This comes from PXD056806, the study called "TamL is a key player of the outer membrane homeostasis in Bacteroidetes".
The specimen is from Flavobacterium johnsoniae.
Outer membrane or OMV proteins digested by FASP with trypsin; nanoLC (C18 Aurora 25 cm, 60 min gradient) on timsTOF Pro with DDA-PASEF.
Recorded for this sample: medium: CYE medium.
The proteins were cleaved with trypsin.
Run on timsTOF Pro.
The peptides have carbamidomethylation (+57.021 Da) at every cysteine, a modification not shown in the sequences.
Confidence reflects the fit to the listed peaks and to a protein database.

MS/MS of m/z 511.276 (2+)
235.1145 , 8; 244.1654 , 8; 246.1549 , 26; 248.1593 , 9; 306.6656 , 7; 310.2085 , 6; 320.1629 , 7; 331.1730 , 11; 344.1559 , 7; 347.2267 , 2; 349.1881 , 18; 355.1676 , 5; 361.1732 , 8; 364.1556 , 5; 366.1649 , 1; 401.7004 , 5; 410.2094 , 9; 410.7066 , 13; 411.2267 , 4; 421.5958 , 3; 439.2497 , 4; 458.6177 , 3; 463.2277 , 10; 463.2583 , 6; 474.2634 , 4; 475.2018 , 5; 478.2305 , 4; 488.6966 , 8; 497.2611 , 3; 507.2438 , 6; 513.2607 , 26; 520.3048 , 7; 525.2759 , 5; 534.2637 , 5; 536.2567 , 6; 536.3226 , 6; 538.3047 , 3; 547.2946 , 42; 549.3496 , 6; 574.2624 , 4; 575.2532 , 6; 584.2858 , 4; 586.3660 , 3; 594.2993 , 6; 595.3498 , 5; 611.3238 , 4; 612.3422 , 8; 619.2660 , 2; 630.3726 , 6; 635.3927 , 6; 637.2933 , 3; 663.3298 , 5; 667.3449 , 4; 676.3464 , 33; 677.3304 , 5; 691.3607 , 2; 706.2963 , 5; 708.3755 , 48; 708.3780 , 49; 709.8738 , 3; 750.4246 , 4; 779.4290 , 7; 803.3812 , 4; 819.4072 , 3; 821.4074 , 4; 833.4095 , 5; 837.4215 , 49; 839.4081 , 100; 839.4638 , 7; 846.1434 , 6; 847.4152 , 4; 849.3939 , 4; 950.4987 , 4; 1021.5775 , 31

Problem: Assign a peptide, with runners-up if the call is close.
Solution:
1. ALEPHIDAR	almost certain, 99%

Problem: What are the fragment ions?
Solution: 246.15 [y_2] | 344.16 [y_3-NH3] | 410.21 [y_7-H2O++] | 410.71 [y_7-NH3++] | 411.23 [b_4] | 463.23 [int PHID] | 474.26 [y_4] | 534.26 [int PHIDA] | 594.30 [y_5-NH3] | 611.32 [y_5] | 691.36 [y_6-NH3] | 708.38 [y_6] | 819.41 [y_7-H2O] | 837.42 [y_7] | 847.42 [b_8] | 950.50 [y_8]

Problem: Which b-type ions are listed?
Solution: b4 and b8.

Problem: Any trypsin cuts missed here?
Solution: There are none.

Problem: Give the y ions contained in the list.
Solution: y2, y4, y5, y6, y7 and y8.